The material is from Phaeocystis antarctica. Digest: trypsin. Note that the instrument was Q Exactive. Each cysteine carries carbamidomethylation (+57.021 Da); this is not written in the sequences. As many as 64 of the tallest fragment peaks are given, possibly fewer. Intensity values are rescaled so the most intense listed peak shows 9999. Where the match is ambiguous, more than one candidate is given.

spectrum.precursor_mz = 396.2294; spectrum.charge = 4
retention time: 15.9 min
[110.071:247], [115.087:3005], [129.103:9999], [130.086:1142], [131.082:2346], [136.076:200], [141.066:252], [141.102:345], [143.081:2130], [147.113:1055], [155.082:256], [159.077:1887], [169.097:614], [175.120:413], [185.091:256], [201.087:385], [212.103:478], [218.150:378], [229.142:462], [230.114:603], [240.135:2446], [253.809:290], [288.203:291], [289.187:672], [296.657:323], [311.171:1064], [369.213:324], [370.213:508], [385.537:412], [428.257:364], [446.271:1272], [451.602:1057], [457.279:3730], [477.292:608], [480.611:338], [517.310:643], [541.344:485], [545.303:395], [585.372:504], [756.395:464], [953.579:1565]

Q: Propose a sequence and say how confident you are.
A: AASAAEKPTAVKPAAAK
Match confidence: 99%
Other contenders: none

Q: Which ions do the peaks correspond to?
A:
- 129.103: y1-H2O
- 457.279: y5
- 115.087: a2
- 240.135: internal-PAA
- 131.082: internal-AS-CO
- 143.081: b2
- 159.077: internal-AS
- 953.579: y10
- 130.086: y1-NH3
- 311.171: internal-PAAA
- 451.602: y14^3
- 147.113: y1
- 289.187: y3
- 169.097: internal-PA
- 477.292: y10^2
- 230.114: b3
- 585.372: y6
- 541.344: y11^2
- 212.103: b3-H2O
- 229.142: y5^2
- 201.087: internal-AE
- 218.150: y2
- 141.102: internal-PA-CO
- 480.611: y15^3
- 369.213: internal-PTAV
- 141.066: internal-AS-H2O

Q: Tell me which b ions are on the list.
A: b2 and b3.

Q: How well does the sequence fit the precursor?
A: Calculated m/z: 396.2294; error: -0.1 ppm.

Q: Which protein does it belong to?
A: Uncharacterized protein (PANT1444_LOCUS481, A0A7S0H8E7), residues 83 to 99.

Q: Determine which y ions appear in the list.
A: y1, y2, y3, y5, y6, y10, y11, y14 and y15.